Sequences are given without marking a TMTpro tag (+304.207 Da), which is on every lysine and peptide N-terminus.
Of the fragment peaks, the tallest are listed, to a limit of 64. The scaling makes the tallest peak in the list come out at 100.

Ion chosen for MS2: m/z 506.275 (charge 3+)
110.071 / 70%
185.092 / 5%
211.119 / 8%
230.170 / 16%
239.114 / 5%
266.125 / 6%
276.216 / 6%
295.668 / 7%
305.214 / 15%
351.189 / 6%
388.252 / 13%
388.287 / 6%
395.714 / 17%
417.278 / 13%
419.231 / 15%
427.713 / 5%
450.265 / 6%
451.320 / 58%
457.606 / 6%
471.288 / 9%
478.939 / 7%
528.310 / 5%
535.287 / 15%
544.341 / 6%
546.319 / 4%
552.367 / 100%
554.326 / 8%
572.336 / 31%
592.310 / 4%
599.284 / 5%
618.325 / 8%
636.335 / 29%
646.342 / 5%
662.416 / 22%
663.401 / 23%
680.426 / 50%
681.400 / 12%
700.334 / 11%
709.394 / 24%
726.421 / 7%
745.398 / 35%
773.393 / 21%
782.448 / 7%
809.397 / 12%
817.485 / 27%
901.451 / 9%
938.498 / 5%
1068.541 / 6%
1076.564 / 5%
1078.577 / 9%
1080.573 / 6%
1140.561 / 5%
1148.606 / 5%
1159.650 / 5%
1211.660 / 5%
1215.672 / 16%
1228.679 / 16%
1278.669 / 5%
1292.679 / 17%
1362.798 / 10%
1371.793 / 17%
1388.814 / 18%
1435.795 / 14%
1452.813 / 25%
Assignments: y1 +K 451.320 | y2 +T 552.367 | y3 +Q 680.426 | y4 +H 817.485 | b2 +M[+15.9949]M[+15.9949] 599.284 | b3 +T 700.334 | y3-H2O 662.416 | y3-NH3 663.401 | b2-CH4SO 535.287 | b3-CH4SO 636.335 | b4-CH4SO 773.393 | b5-CH4SO 901.451 | immonium H 110.071 | whole tag 305.214
Ranking:
* M[+15.9949]M[+15.9949]THQTK (prob. 99%)
Molecular formula: C51[13C]14H111N13[15N]4O19S2
Theoretical neutral mass: 1515.8035 Da
Matched intensity: 47%
Cleavages seen: 5 of 6
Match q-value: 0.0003
Measured neutral mass: 1515.803 Da

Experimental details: Sample organism: Mus musculus. The sample: strain: C57BL/6J; genotype: wild type; mixed in run: ages 6, 15, 24 and 30 months. Digestion enzyme: trypsin. The instrument used was Orbitrap Fusion Lumos.